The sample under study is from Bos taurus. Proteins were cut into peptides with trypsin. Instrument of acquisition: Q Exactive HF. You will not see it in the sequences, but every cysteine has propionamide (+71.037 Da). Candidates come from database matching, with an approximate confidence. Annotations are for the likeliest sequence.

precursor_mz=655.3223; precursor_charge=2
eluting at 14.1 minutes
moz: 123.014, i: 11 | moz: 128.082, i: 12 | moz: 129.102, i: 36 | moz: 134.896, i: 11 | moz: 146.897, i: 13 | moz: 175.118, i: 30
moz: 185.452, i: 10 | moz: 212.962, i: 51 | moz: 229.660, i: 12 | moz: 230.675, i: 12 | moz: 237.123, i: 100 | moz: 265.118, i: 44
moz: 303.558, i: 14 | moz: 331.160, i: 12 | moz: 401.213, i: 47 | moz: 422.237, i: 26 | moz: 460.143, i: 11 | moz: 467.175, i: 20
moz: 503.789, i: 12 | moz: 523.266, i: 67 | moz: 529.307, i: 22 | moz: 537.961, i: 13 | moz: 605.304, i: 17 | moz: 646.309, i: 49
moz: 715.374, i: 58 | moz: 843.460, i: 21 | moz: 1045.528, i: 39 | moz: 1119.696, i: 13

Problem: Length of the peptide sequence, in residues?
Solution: 11 residues in total.

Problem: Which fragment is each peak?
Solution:
175.118 y(1) +R
401.213 y(3) +PE
529.307 y(4) +K
715.374 y(6) +GE
843.460 y(7) +K
422.237 y(7)++
1045.528 y(9) +SD
523.266 y(9)++
265.118 b(2) +TY
467.175 b(4) +SD
237.123 a(2)
646.309 prec-H2O++
331.160 internal SDK

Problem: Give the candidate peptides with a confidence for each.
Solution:
1) TYSDKGEKPER, very high

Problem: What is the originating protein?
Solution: 4-hydroxyphenylpyruvate dioxygenase (HPD, Q5EA20), residues 3 to 13.